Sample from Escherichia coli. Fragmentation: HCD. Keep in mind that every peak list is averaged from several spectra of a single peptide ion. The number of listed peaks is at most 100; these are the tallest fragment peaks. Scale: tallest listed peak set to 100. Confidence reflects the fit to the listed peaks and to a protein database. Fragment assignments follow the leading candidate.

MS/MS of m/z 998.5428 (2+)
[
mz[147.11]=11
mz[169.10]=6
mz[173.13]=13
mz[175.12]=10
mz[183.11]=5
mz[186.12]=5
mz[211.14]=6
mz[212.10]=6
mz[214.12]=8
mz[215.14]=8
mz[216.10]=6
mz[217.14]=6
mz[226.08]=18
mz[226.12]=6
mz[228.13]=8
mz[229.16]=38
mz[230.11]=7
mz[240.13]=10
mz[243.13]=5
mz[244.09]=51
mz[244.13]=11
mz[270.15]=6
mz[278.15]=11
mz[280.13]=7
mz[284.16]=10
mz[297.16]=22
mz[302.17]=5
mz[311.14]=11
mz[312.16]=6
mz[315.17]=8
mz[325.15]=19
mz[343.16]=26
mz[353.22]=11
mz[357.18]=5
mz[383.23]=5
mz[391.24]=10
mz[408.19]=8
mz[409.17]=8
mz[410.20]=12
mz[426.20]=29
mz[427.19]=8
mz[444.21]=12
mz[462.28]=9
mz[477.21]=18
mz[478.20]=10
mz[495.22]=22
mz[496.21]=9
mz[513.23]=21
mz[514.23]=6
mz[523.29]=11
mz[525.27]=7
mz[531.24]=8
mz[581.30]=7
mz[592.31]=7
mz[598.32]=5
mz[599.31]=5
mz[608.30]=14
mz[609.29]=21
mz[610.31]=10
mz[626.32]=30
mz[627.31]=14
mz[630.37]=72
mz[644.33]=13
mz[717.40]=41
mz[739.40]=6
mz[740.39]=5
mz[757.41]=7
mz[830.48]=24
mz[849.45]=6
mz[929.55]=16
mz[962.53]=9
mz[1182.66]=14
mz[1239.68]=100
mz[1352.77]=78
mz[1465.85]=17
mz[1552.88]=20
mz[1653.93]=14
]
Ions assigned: 147.11 y1, 169.10 internal PA, 186.12 internal NV-28, 214.12 internal NV, 226.08 b2, 240.13 internal PAA, 278.15 y2, 284.16 internal TSI-18, 297.16 a3, 302.17 internal TSI, 315.17 internal NVT, 325.15 b3, 343.16 internal IGN[Deamidated]G, 353.22 internal PAAL, 391.24 y3, 408.19 b4-18, 409.17 b4-17, 426.20 b4, 462.28 y4, 495.22 b5-18, 496.21 b5-17, 513.23 b5, 514.23 b5 isotope, 598.32 a6, 608.30 b6-18, 609.29 b6-17, 626.32 b6, 627.31 b6 isotope, 630.37 y6, 717.40 y7, 739.40 b7, 830.48 y8, 929.55 y9, 1182.66 y12-18, 1239.68 y13-18, 1352.77 y14-18, 1465.85 y15-18, 1552.88 y16-18, 1653.93 y17-18
Call: E[Glu->pyro-Glu]NVTSIIGN[Deamidated]GVVLSPAALMK (confidence 99%)
Modified residues: cyclisation to pyroglutamate on E1 and deamidation on N9
Chemical formula: C88H150N22O28S
Calculated monoisotopic mass: 1995.0711 Da
Organism: Escherichia coli